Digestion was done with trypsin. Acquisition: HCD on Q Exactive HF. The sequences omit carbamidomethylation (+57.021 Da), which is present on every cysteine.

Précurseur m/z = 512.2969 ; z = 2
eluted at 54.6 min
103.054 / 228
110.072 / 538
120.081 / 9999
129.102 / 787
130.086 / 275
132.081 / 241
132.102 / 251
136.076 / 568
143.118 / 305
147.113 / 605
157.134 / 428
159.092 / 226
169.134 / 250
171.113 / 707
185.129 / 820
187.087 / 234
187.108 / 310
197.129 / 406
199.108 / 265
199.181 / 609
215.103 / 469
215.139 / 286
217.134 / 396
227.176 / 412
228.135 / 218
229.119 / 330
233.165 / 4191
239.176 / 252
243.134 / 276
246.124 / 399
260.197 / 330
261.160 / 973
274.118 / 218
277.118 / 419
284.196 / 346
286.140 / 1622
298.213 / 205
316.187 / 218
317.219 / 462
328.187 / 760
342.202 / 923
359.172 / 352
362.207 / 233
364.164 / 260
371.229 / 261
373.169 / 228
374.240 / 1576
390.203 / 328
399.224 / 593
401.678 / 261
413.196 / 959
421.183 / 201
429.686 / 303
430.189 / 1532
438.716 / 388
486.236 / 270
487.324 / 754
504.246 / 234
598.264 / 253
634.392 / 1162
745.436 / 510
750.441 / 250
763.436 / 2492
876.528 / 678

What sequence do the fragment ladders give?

Taking the precursor at m/z 512.2969 with its charge of 2+, we get a neutral mass of 1022.579 Da.

y ladder as read from the C-terminus, with water plus a proton (19.018) as the base:
y1 147.113: +128.095 = K
y2 260.197: +113.084 = L/I
y3 317.219: +57.022 = G
y4 374.240: +57.021 = G
y5 487.324: +113.084 = L/I
y6 634.392: +147.068 = F
y7 763.436: +129.044 = E
y8 876.528: +113.092 = L/I
Intact peptide (MH+) less the final y ion: 147.06 = F

Starting from a proton (1.007), the b series reads from the N-terminus:
b2 261.160: +260.153 = a gap that fits F + L/I (order open)
b3 390.203: +129.043 = E

matched_peptide = FLEFIGGLK; calculated_mass = 1022.580 Da. The steps do not tell L from I, so the letters chosen there are not shown by the ladders.

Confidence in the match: confident
Peaks accounted for: 120.081 Imm-F; 129.102 y1-H2O; 130.086 y1-NH3; 143.118 internal-IG-CO; 147.113 y1; 171.113 internal-IG; 215.139 internal-LE-CO; 228.135 internal-IGG; 233.165 a2; 243.134 internal-LE; 260.197 y2; 261.160 b2; 277.118 internal-EF; 317.219 y3; 362.207 a3; 374.240 y4; 390.203 b3; 487.324 y5; 634.392 y6; 763.436 y7; 876.528 y8